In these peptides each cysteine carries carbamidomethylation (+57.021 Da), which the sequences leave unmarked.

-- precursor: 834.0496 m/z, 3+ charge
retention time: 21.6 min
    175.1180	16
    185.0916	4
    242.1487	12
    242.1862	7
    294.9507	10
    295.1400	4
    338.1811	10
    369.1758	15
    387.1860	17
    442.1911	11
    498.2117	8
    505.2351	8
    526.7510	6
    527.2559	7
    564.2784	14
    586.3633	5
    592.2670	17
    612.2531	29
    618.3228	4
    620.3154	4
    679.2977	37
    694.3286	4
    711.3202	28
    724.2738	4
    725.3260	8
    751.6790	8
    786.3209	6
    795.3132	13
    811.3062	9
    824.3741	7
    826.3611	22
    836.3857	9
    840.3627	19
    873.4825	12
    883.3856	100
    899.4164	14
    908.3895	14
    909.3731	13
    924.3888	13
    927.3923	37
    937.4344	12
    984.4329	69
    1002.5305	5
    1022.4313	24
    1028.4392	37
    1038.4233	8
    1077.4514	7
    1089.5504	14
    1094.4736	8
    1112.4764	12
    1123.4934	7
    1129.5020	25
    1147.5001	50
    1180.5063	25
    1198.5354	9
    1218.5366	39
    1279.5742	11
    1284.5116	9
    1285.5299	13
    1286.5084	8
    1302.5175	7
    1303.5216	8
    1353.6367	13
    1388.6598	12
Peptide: (+42.01)-ETPSQENGPTAKAYTGFSSNSER
Probability correct: 50%
Close rivals: ETPSQENGPTAK(+42.01)AYTGFSSNSER (prob. 40%)
The fragments leave the site open.
From protein: Protein phosphatase 1G (PPM1G, O15355); Residues: 198-220
Matched peaks for the first candidate:
175.1180: y1
505.2351: y4
592.2670: y5
679.2977: y6
826.3611: y7
883.3856: y8
984.4329: y9
1147.5001: y10
1218.5366: y11
1353.6367: b13
811.3062: b7-NH3
185.0916: internal PS
442.1911: internal PSQE

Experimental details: The sample was obtained from Homo sapiens. Recorded for this sample: run type: fraction series; strain: Jurkat; material: cell lysate; extract: ubiquitinated peptides (COFRADIC enrichment); method: Q Exactive. enzyme=trypsin. Fragmentation: HCD.